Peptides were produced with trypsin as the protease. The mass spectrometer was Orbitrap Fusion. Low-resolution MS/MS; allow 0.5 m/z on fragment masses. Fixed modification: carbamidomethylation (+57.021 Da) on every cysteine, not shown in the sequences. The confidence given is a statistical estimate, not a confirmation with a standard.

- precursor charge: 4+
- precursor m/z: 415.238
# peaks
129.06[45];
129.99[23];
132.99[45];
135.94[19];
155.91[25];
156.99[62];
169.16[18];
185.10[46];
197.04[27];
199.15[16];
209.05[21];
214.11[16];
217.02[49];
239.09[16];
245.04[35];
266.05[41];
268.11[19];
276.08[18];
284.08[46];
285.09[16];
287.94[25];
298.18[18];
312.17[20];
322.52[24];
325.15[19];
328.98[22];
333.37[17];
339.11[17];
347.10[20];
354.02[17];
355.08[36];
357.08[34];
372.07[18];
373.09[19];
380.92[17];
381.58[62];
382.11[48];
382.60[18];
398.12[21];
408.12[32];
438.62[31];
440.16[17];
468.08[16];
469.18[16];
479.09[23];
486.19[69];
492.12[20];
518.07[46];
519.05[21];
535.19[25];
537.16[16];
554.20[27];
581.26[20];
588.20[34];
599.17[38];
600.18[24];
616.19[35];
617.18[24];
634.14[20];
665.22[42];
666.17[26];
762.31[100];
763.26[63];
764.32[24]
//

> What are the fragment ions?
* 284.08 = y2 +HK
* 355.08 = y3 +A
* 518.07 = y4 +Y
* 665.22 = y5 +F
* 762.31 = y6 +P
* 381.58 = y6++
* 438.62 = y7++ +I
* 357.08 = b3 +KLD
* 486.19 = b4 +E
* 599.17 = b5 +L
* 266.05 = y2-H2O
* 339.11 = b3-H2O
* 581.26 = b5-H2O
* 214.11 = a2
* 135.94 = imm. Y
* 519.05 = y4 isotope
* 763.26 = y6 isotope

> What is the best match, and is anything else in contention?
KLDELAIIPFYAHK
ID confidence: 99%

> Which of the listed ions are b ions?
b3, b4 and b5.

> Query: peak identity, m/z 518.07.
You are looking at y4 at m/z 518.07, which corresponds to the last 4 residues (YAHK), charge 1+.

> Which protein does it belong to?
Deoxyuridine 5'-triphosphate nucleotidohydrolase (dut, Q113K0), residues 7 to 20.